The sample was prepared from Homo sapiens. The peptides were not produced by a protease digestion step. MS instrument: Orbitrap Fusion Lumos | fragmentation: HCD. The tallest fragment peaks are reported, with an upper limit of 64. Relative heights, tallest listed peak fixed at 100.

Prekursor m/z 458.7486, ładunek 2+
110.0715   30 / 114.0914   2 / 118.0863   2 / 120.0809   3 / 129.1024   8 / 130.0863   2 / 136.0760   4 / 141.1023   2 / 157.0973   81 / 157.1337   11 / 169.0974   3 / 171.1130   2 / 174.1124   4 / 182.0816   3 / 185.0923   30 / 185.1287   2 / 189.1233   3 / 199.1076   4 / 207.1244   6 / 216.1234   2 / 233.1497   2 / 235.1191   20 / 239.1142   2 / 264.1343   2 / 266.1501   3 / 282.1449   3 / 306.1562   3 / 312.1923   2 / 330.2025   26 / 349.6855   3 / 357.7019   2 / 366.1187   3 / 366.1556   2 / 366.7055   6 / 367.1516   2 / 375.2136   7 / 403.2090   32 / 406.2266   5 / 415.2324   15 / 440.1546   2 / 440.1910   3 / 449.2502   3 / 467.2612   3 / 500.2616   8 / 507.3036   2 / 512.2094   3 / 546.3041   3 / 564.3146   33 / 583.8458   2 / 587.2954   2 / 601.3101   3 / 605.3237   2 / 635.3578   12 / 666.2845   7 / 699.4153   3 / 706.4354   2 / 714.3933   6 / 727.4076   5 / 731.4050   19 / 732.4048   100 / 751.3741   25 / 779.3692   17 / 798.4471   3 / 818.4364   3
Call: SPPAPHPTL (firm, 99%)
Mods: none | Error: +1.3 ppm | Share of listed intensity explained: 74% | Bond coverage: 7 of 8 | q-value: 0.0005 | Source protein: Scaffold protein ILK (ILK, Q13418) | Position in protein: 259-267 | Organism: Homo sapiens | Observed mass: 915.483 Da
Ion assignments:
110.0715   30 [Imm-H] / 114.0914   2 [y1-H2O] / 118.0863   2 [?] / 120.0809   3 [?] / 129.1024   8 [?] / 130.0863   2 [?] / 136.0760   4 [?] / 141.1023   2 [internal PA-CO] / 157.0973   81 [a2] / 157.1337   11 [?] / 169.0974   3 [internal PA] / 171.1130   2 [internal PT-CO] / 174.1124   4 [?] / 182.0816   3 [?] / 185.0923   30 [b2] / 185.1287   2 [?] / 189.1233   3 [?] / 199.1076   4 [internal PT] / 207.1244   6 [internal PH-CO] / 216.1234   2 [?] / 233.1497   2 [y2] / 235.1191   20 [internal PH] / 239.1142   2 [?] / 264.1343   2 [b3-H2O] / 266.1501   3 [internal PPA] / 282.1449   3 [b3] / 306.1562   3 [internal APH] / 312.1923   2 [y3-H2O] / 330.2025   26 [y3] / 349.6855   3 [?] / 357.7019   2 [y7-H2O++] / 366.1187   3 [?] / 366.1556   2 [?] / 366.7055   6 [y7++] / 367.1516   2 [?] / 375.2136   7 [?] / 403.2090   32 [internal PAPH] / 406.2266   5 [y8-H2O++] / 415.2324   15 [y8++] / 440.1546   2 [?] / 440.1910   3 [?] / 449.2502   3 [y4-H2O] / 467.2612   3 [y4] / 500.2616   8 [internal PPAPH] / 507.3036   2 [?] / 512.2094   3 [?] / 546.3041   3 [y5-H2O] / 564.3146   33 [y5] / 583.8458   2 [?] / 587.2954   2 [b6] / 601.3101   3 [internal PAPHPT] / 605.3237   2 [?] / 635.3578   12 [y6] / 666.2845   7 [?] / 699.4153   3 [?] / 706.4354   2 [?] / 714.3933   6 [y7-H2O] / 727.4076   5 [?] / 731.4050   19 [?] / 732.4048   100 [y7] / 751.3741   25 [?] / 779.3692   17 [?] / 798.4471   3 [?] / 818.4364   3 [?]